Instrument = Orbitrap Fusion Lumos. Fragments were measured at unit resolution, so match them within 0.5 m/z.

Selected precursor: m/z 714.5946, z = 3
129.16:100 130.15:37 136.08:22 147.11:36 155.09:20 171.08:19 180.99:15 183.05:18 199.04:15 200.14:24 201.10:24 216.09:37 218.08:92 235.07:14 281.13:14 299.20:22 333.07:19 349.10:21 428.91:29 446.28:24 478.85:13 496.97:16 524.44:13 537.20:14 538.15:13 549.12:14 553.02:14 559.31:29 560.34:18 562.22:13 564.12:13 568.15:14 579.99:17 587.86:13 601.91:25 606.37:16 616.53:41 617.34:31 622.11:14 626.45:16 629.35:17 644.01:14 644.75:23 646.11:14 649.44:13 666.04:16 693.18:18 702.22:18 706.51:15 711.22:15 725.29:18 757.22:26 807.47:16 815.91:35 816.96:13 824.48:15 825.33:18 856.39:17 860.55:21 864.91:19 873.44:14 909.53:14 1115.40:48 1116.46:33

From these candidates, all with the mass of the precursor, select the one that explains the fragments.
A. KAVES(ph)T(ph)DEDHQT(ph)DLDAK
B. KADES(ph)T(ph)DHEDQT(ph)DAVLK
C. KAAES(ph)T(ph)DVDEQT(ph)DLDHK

A.

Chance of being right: 99%
Assigned peaks: 129.16 -> y1-H2O, 147.11 -> y1, 200.14 -> b2, 201.10 -> y2-NH3, 218.08 -> y2, 281.13 -> y5^2 or b3-H2O, 299.20 -> b3, 333.07 -> y3, 446.28 -> y4, 559.31 -> b9-H2O^2, 562.22 -> y9^2, 568.15 -> b9^2, 587.86 -> b10-H3PO4^2, 626.45 -> y10^2, 725.29 -> y6-NH3 or y12-H3PO4^2, 856.39 -> b14-H3PO4^2, 873.44 -> y14-H3PO4^2